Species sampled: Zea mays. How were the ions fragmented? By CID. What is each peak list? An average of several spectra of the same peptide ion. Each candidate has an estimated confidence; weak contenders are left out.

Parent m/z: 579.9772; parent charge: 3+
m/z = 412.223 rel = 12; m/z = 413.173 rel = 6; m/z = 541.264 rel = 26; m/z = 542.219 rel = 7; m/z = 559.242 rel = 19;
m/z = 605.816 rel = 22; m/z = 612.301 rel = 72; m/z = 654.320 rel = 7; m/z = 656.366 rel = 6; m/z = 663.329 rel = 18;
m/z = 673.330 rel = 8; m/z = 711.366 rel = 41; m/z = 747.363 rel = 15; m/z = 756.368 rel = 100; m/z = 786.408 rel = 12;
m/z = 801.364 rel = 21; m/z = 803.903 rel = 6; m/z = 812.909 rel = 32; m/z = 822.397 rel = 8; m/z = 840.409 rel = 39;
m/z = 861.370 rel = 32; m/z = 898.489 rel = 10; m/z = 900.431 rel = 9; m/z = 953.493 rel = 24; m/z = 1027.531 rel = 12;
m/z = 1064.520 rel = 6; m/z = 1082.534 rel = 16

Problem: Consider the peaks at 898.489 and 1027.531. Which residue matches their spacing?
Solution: Between the peaks lies a gap of 129.042, matching glutamate (E), for which the residue mass is 129.043.

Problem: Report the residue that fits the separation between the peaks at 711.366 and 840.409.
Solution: The difference is 129.043, which corresponds to glutamate (E), residue mass 129.043.

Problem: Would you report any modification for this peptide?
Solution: No, nothing to report.

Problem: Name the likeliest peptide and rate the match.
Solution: IIWDKEIEVAEGHAK
Reliability: 0.99
Next best: n/a

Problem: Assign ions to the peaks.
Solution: y13(2+) (756.37) | y6 (612.30) | y7 (711.37) | y8 (840.41) | y14(2+) (812.91) | y5 (541.26) | y9 (953.49) | y11(2+) (605.82) | int WDKE (559.24) | y12(2+) (663.33) | y10 (1082.53) | y13-H2O(2+) (747.36) | b8 (1027.53) | y4 (412.22) | b7 (898.49) | y8-H2O (822.40) | y12-H2O(2+) (654.32) | y14-H2O(2+) (803.90) | y10-H2O (1064.52) | b5 (656.37)

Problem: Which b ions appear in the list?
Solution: b5, b7 and b8.